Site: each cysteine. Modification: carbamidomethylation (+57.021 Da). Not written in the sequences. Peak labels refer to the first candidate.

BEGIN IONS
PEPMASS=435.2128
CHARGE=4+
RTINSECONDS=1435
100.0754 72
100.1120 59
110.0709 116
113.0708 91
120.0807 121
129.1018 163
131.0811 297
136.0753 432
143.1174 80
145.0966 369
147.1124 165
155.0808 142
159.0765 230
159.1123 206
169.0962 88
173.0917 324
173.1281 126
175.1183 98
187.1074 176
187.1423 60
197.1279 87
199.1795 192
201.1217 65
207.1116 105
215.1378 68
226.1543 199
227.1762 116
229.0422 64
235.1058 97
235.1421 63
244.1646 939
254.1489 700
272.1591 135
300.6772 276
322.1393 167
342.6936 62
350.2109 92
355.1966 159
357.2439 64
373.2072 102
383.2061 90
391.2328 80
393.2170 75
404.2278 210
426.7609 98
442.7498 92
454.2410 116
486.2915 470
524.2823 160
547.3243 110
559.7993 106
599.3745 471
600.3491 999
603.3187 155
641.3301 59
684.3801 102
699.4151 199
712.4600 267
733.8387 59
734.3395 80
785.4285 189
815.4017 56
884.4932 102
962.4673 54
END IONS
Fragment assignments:
| m/z | ion |
|---|---|
| 110.0709 | immonium H |
| 145.0966 | a2+ |
| 155.0808 | b2-H2O+ |
| 173.0917 | b2+ |
| 175.1183 | y1+ |
| 244.1646 | a3+ |
| 254.1489 | b3-H2O+ |
| 272.1591 | b3+ |
| 641.3301 | y5+ |
| 733.8387 | y13++ |
| 734.3395 | y13++ isotope |
Proposed peptide: TAVDSGAHWATESLHR [0.90]
Calculated monoisotopic mass: 1736.8230 Da | Precursor mass error: -0.5 ppm | Bond coverage: 4 of 15 | Order taken from the database: T1-A2, D4-T11, E12-H15
Probably co-isolated: VSAYVTHGVFPK (3+, m/z 435.57): y1+ 147.1124, b2+ 187.1074, y3+ 391.2328, y5+ 547.3243, y6+ 684.3801, y7+ 785.4285, b8+ 815.4017, y8+ 884.4932

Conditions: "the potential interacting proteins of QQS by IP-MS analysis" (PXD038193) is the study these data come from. Sample: Arabidopsis thaliana. The sample: material: anthers; time: flower stage 12-15; genotype: wild type; extract: anti-FLAG immunoprecipitation. Enzyme used for proteolysis: trypsin. Instrument: LTQ; fragmentation: HCD.